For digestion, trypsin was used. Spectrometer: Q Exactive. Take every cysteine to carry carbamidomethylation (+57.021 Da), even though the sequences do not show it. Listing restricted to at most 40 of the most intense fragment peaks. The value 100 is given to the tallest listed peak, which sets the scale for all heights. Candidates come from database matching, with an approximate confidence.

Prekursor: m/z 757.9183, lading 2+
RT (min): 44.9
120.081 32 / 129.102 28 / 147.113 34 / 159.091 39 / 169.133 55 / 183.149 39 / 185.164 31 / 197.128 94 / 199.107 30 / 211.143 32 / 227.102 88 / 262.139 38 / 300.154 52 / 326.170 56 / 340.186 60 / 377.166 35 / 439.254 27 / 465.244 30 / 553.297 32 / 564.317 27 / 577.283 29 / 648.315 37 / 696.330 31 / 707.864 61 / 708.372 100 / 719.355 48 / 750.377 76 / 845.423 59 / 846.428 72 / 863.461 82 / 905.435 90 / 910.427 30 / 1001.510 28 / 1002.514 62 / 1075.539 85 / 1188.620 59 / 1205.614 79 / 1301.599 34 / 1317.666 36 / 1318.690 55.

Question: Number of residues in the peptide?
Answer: Residues: 15.

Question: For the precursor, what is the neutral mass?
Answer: Taking the proton mass 1.00728 off the m/z and then multiplying by 2 gives 1513.822 Da.

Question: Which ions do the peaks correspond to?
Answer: 147.113 -> y1 +K | 465.244 -> y5 | 564.317 -> y6 +V | 750.377 -> y8 +GE | 863.461 -> y9 +L | 1205.614 -> y12 +ENV | 1318.690 -> y13 +I | 708.372 -> y14^2+ +P | 197.128 -> b2 +VP | 439.254 -> b4 +IE | 553.297 -> b5 +N | 129.102 -> y1-18 | 846.428 -> y9-17 | 169.133 -> a2 | 300.154 -> internal LGE | 340.186 -> internal PIE | 120.081 -> imm. F

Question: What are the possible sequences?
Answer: VPIENVLGEVGGGFK
Estimated confidence: 99%
Looks chimeric with: LVDYLDVGFDTTR (2+), giving 696.330 -> y6 | 719.355 -> b6 | 910.427 -> y8 | 1301.599 -> y11